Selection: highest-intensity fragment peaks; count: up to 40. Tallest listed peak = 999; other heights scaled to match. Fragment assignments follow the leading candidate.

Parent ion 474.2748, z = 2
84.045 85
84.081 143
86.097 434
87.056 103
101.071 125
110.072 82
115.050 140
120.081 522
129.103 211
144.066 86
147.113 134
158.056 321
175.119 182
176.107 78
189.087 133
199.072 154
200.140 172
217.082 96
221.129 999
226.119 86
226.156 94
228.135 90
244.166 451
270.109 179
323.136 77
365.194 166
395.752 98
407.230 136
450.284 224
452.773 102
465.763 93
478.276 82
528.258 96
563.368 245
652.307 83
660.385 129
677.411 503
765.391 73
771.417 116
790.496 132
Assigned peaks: 84.081 is imm K-17, 86.097 is imm L/I, 87.056 is imm N, 120.081 is imm F, 175.119 is y1, 395.752 is y6^2, 450.284 is y3, 563.368 is y4, 660.385 is y5-17, 677.411 is y5, 790.496 is y6
Match: (ac)-NLNLFKR as its M+1 isotope (confidence 80%); or (ac)-N(deam)LNLFKR (confidence 10%)
The extra dalton could be deamidation or an isotope peak.

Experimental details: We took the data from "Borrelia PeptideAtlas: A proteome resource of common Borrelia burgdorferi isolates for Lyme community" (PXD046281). Species: Borreliella burgdorferi. Sample details: run type: fraction series; strain: B31-5A4; extract: total proteome, high pH reversed-phase fractionation; fraction: fraction 7.